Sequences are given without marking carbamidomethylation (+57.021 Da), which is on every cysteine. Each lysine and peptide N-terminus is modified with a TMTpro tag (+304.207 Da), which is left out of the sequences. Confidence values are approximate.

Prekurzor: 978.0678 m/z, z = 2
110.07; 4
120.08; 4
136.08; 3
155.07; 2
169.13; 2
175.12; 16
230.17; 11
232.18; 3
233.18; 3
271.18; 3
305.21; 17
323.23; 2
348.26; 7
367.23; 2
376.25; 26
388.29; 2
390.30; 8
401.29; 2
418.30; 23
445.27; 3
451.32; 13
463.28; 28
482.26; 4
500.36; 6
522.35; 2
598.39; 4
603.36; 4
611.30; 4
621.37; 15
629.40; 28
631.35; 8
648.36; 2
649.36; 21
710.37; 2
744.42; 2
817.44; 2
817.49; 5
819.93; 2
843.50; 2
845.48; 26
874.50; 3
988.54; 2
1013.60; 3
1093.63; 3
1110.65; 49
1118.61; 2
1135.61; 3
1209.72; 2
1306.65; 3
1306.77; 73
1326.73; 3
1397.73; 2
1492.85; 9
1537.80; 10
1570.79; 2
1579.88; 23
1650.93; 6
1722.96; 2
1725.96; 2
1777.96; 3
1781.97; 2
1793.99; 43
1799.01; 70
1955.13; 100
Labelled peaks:
  175.12 y1
  401.29 y3
  500.36 y4
  629.40 y5
  744.42 y6
  843.50 y7
  1013.60 y9
  1110.65 y10
  1209.72 y11
  1306.77 y12
  1492.85 y13
  1579.88 y14
  376.25 b1
  463.28 b2
  649.36 b3
  845.48 b5
  1326.73 b10
  271.18 y2-NH3
  1093.63 y10-NH3
  445.27 b2-H2O
  631.35 b3-H2O
  348.26 a1
  621.37 a3
  817.49 a5
  1955.13 prec
  367.23 int VPGL
  482.26 int PGLVD
  611.30 int PGLVDE
  305.21 whole tag
Plausible peptides:
#1 ASWPVPGLVDEVLIR (99%)
Monoisotopic mass: 1954.1212 Da
Bond coverage: 12 of 14
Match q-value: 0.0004
Taxon: Python bivittatus
Precursor neutral mass: 1954.121 Da

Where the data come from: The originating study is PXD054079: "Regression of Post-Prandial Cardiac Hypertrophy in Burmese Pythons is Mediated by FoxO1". The sample analysed here came from Python bivittatus. Recorded for this sample: material: heart ventricle tissue; mixed: pooled feeding timepoints (TMT multiplex). Enzyme used for proteolysis: trypsin. What were the spectra measured on? Q Exactive HF-X. Peaks come from MaxQuant's processed lists, in which most multiply charged fragments are given as 1+.